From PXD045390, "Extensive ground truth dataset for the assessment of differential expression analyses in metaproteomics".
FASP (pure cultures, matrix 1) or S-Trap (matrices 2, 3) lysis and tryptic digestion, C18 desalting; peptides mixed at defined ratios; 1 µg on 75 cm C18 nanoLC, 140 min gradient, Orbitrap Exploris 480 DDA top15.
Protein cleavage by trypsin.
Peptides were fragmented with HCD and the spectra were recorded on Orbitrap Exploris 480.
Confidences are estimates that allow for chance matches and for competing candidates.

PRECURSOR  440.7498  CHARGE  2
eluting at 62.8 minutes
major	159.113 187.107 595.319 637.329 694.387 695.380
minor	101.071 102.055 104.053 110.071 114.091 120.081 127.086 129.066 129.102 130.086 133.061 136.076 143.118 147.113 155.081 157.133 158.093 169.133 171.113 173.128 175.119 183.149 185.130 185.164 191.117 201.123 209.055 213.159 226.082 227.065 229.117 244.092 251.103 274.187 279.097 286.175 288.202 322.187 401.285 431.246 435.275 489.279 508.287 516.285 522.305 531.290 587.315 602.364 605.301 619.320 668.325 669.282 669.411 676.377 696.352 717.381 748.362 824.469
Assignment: SVVSSFVR - 98%
Chemical formula: C39H65N11O12
Theoretical neutral mass: 879.4814 Da
Mass error: +4.1 ppm
Backbone bonds with an ion: 5 of 7
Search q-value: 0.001
Measured neutral mass: 879.485 Da
Peaks accounted for: 159.113 a2; 694.387 y6; 595.319 y5; 187.107 b2; 175.119 y1; 120.081 imm F; 508.287 y4; 676.377 y6-H2O; 286.175 b3; 158.093 y1-NH3; 274.187 y2